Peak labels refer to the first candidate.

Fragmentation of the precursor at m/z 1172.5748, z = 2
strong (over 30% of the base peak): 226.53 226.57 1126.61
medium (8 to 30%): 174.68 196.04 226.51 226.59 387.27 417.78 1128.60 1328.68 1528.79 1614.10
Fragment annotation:
- 387.27: y3 +LVR
- 1126.61: y11
- 1328.68: y13 +SD
Leading candidate: LFDPSDAAAQSDPAASINADLVR
ID confidence: possible, 60%

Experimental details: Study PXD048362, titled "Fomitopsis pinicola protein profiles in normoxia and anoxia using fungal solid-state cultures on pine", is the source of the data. Species: Fomitopsis pinicola. The proteins were cleaved with trypsin. The data come from Orbitrap Exploris 480.